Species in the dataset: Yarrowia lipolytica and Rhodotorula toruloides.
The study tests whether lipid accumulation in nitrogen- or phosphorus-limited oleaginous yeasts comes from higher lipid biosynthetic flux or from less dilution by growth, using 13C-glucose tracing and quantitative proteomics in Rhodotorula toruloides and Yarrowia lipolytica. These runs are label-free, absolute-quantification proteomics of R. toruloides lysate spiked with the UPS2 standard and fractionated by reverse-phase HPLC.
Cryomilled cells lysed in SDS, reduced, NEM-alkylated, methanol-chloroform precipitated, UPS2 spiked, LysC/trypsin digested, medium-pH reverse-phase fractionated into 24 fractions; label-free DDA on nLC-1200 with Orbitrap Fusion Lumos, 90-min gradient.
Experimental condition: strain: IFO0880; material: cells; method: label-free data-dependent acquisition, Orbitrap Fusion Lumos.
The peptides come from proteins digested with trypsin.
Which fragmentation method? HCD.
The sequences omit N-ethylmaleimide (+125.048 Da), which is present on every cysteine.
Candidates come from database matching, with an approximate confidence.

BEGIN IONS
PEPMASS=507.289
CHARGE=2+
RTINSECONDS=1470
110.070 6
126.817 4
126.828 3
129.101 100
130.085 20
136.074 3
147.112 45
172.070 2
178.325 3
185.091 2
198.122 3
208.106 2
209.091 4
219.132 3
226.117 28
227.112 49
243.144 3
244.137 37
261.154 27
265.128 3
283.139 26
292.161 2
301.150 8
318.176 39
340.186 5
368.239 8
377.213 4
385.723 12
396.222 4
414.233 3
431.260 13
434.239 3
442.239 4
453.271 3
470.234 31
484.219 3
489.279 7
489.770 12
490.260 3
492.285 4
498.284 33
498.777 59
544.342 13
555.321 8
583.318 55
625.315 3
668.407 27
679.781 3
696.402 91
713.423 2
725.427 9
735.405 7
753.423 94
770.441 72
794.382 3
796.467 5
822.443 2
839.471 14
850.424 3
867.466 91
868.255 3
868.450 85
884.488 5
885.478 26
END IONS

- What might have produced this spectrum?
  SRPELLGNK (very high, 99%)

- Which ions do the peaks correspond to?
  * 147.112 = y1
* 261.154 = y2
* 318.176 = y3
* 431.260 = y4
* 544.342 = y5
* 770.441 = y7
* 385.723 = y7^2+
* 244.137 = b2
* 470.234 = b4
* 583.318 = b5
* 292.161 = b5^2+
* 696.402 = b6
* 753.423 = b7
* 377.213 = b7^2+
* 867.466 = b8
* 434.239 = b8^2+
* 129.101 = y1-H2O
* 130.085 = y1-NH3
* 243.144 = y2-H2O
* 301.150 = y3-NH3
* 414.233 = y4-NH3
* 227.112 = b2-NH3
* 735.405 = b7-H2O
* 442.239 = a4
* 555.321 = a5
* 668.407 = a6
* 725.427 = a7
* 839.471 = a8
* 498.284 = prec-H2O^2+
* 498.777 = prec-NH3^2+
* 172.070 = GN internal
* 340.186 = PEL internal
* 453.271 = PELL internal